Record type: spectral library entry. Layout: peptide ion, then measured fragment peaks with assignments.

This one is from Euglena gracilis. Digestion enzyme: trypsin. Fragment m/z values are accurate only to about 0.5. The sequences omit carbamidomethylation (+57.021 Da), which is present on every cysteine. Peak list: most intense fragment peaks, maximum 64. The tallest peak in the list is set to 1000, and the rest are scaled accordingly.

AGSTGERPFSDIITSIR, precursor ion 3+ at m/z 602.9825
320.0 ... 116
365.7 ... 143
381.5 ... 133
382.4 ... 140
385.6 ... 123
434.9 ... 135
453.3 ... 125
466.4 ... 119
472.5 ... 120
475.1 ... 137
476.3 ... 1000 y4
477.3 ... 199 y4 isotope
491.5 ... 134
495.6 ... 161
536.7 ... 119
547.5 ... 127
548.5 ... 128
552.6 ... 118
553.7 ... 114
553.7 ... 201
554.3 ... 123
554.9 ... 118
559.9 ... 172
575.3 ... 120
583.3 ... 169
589.3 ... 885 y5
590.3 ... 170 y5 isotope
590.3 ... 185
591.0 ... 126
591.3 ... 222
591.6 ... 381
592.6 ... 159
597.0 ... 177
597.3 ... 304 precursor-H2O³⁺
597.6 ... 224
600.7 ... 136
600.8 ... 116
609.8 ... 221 b12²⁺
621.8 ... 154
682.7 ... 112
702.4 ... 119 y6
730.8 ... 123
737.4 ... 125
745.9 ... 482
745.9 ... 160
746.4 ... 782 y13²⁺
754.3 ... 133
770.4 ... 114
778.3 ... 141
787.9 ... 142
796.4 ... 477 y14²⁺
821.9 ... 188
831.9 ... 114
839.9 ... 533 y15²⁺
840.4 ... 161
840.9 ... 156
859.9 ... 112
868.9 ... 164
869.4 ... 313
904.5 ... 149 y8
928.4 ... 118
938.4 ... 135
1034.4 ... 112
1105.5 ... 325 b11
Confidence: 0.99